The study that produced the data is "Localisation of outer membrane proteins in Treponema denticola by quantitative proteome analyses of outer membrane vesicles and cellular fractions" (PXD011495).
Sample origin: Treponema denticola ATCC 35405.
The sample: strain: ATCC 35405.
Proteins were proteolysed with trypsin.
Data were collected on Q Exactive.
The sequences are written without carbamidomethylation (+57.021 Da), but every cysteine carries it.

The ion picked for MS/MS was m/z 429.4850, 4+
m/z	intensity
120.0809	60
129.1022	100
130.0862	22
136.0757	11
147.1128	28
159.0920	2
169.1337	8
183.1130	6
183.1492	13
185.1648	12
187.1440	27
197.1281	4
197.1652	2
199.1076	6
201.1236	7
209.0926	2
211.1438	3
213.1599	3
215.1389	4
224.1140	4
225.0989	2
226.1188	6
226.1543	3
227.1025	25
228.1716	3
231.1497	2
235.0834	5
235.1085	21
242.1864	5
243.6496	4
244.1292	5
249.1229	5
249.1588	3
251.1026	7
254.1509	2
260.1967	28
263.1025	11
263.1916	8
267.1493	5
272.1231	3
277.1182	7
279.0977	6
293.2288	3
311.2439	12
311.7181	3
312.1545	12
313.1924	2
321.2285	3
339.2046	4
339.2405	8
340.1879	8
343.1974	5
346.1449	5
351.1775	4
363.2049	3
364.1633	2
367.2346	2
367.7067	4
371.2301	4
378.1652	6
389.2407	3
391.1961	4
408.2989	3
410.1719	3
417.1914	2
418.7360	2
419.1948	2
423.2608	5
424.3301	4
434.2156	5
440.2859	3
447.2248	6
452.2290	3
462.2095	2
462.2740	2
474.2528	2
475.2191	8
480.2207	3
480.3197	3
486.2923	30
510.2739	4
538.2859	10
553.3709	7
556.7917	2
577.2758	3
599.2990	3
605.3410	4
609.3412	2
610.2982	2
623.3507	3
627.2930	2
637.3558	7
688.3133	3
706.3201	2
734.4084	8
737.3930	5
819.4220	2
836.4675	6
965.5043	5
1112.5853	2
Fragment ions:
| m/z | ion |
|---|---|
| 129.1022 | y1-H2O |
| 120.0809 | imm(F) |
| 486.2923 | y4 |
| 147.1128 | y1 |
| 260.1967 | y2 |
| 130.0862 | y1-NH3 |
| 185.1648 | a2 |
| 340.1879 | internal PEI |
| 836.4675 | y7 |
| 242.1864 | y2-H2O |
| 965.5043 | y8 |
| 737.3930 | y6 |
| 343.1974 | internal VKD |
| 371.2301 | y3-H2O |
| 605.3410 | y5-H2O |
| 243.6496 | y4++ |
| 351.1775 | internal VNH |
| 391.1961 | internal KDF |
| 623.3507 | y5 |
| 410.1719 | internal DFF |
| 213.1599 | b2 |
| 389.2407 | y3 |
| 480.2207 | internal EVNH |
| 364.1633 | internal HPE |
| 418.7360 | y7++ |
| 556.7917 | y9++ |
| 474.2528 | y8-H2O++ |
Best candidate: IVKDFFEVNHPEIK 99%
Modified residues: none; Theoretical neutral mass: 1713.9090 Da; Explained intensity: 47%; Cleavages seen: 10 of 13; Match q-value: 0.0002; Observed mass: 1713.911 Da; Residues the ladder does not order: I1-V2, K3-F5
Likely also present: TIKPIPVDYIK, charge 3, m/z 429.60; its peaks: b2 215.1389, y3 423.2608, b4 440.2859, y4 538.2859, b5 553.3709, y5 637.3558, y6 734.4084